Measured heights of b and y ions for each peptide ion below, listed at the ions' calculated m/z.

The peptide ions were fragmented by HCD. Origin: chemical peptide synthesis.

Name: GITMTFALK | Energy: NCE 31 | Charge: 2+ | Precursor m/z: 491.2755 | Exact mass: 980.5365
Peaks
mz=147.113 int=121 [y1]
mz=171.113 int=229 [b2]
mz=260.197 int=130 [y2]
mz=272.160 int=115 [b3]
mz=331.234 int=132 [y3]
mz=403.201 int=22 [b4]
mz=406.223 int=7 [y7^2]
mz=478.302 int=123 [y4]
mz=579.350 int=502 [y5]
mz=710.391 int=309 [y6]
mz=811.438 int=999 [y7]
$$$$

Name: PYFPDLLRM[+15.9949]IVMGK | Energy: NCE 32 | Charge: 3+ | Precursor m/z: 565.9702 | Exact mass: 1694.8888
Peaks
mz=147.113 int=190 [y1]
mz=204.134 int=494 [y2]
mz=261.123 int=999 [b2]
mz=335.175 int=395 [y3]
mz=408.192 int=205 [b3]
mz=434.243 int=90 [y4]
mz=482.278 int=15 [y8^2]
mz=501.774 int=34 [b8^2]
mz=538.820 int=166 [y9^2]
mz=547.327 int=16 [y5]
mz=575.292 int=44 [b9^2]
mz=596.333 int=40 [y10^2]
mz=620.271 int=31 [b5]
mz=631.834 int=67 [b10^2]
mz=644.859 int=975 [y11^2]
mz=681.368 int=30 [b11^2]
mz=694.363 int=14 [y6]
mz=718.394 int=805 [y12^2]
mz=799.925 int=348 [y13^2]
mz=850.464 int=22 [y7]
mz=963.548 int=22 [y8]
mz=1002.541 int=34 [b8]
mz=1076.632 int=25 [y9]
mz=1191.659 int=24 [y10]
mz=1288.712 int=74 [y11]
$$$$

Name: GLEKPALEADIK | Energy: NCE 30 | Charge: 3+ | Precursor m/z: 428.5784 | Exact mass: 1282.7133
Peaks
mz=147.113 int=603 [y1]
mz=171.113 int=360 [b2]
mz=260.197 int=958 [y2]
mz=300.155 int=70 [b3]
mz=375.224 int=114 [y3]
mz=428.742 int=710 [y8^2]
mz=446.261 int=360 [y4]
mz=492.790 int=165 [y9^2]
mz=525.303 int=68 [b5]
mz=575.304 int=636 [y5]
mz=596.340 int=647 [b6]
mz=688.388 int=231 [y6]
mz=709.424 int=106 [b7]
mz=759.425 int=258 [y7]
mz=838.467 int=97 [b8]
mz=856.477 int=999 [y8]
$$$$

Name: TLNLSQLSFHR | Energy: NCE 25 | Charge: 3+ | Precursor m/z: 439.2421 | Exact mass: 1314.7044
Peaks
mz=175.119 int=92 [y1]
mz=215.139 int=347 [b2]
mz=230.127 int=12 [y3^2]
mz=273.643 int=30 [y4^2]
mz=312.178 int=88 [y2]
mz=329.182 int=116 [b3]
mz=330.185 int=42 [y5^2]
mz=394.214 int=39 [y6^2]
mz=437.730 int=327 [y7^2]
mz=442.266 int=28 [b4]
mz=459.246 int=154 [y3]
mz=494.272 int=257 [y8^2]
mz=529.298 int=9 [b5]
mz=546.278 int=464 [y4]
mz=551.294 int=999 [y9^2]
mz=607.836 int=117 [y10^2]
mz=657.357 int=16 [b6]
mz=659.362 int=269 [y5]
mz=787.421 int=168 [y6]
mz=874.453 int=470 [y7]
mz=987.537 int=14 [y8]
$$$$